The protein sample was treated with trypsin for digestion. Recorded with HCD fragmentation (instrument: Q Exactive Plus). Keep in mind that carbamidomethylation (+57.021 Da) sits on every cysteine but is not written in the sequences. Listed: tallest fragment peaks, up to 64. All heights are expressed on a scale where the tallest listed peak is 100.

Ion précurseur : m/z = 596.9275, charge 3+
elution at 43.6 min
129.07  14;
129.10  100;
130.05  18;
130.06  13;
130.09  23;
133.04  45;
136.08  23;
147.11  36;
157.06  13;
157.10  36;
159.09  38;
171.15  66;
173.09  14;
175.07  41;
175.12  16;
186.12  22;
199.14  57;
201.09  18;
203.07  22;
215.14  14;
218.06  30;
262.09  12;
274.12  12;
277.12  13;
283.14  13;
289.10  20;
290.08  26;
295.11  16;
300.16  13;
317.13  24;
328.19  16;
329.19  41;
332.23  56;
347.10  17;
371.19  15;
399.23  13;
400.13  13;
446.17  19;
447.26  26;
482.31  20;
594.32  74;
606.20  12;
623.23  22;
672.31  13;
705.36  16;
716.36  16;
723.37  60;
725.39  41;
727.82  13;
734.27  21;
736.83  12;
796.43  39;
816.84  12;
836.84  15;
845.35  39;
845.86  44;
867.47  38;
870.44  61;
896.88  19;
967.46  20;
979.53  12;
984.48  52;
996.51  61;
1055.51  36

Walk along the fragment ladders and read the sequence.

Neutral mass 1787.761 Da (precursor m/z 596.9275, 3+).

The y series goes from the C-terminus, and its starting value is water plus a proton (19.018):
y1 147.11: +128.09 = K
y3 332.23: +185.12 = possibly G + K (order not shown)
y4 447.26: +115.03 = D
y5 594.32: +147.06 = F
y6 723.37: +129.05 = E
y7 870.44: +147.07 = F
y8 984.48: +114.04 = N
y9 1055.51: +71.03 = A
Going from the last y ion to the whole peptide (MH+): 733.26 = a gap of unknown composition

The b ladder begins at 1.007 (a proton) and is read from the N-terminus:
b(n) 157.10: +156.09 = possibly R, or G + V (order not shown)
b(n) 317.13: +160.03 = C(+57.02)
b(n) 446.17: +129.04 = E
b(n) 606.20: +160.03 = C(+57.02)
b(n) 734.27: +128.07 = Q

So far the sequence reads [156.09]CECQANFEFD[185.12]K, with masses in place of the unread parts.

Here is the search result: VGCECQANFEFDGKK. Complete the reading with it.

156.09: VG, 156.090 by calculation
185.12: GK, 185.116 by calculation
Its calculated mass is 1787.761 Da, and the precursor gives 1787.761.

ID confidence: high
What each peak is: a2 (129.10); y5 (594.32); y7 (870.44); y6 (723.37); y3 (332.23); y8 (984.48); immonium C(cam) (133.04); y14(2+) 13C (845.86); y14(2+) (845.35); y1 (147.11); b2 (157.10); y9 (1055.51); int(GC) (218.06); int(CE) (290.08); y4 (447.26); b3 (317.13); y1-NH3 (130.09); int(GK) (186.12); b6 (734.27); y8-NH3 (967.46); int(CQ) (289.10); b4 (446.17); int(GCE) (347.10); y6-H2O (705.36); y14-NH3(2+) (836.84); int(FE) (277.12); y12-H2O(2+) (727.82); y11(2+) (672.31); b5 (606.20); y12(2+) (736.83); int(CE-CO) (262.09); y13(2+) (816.84)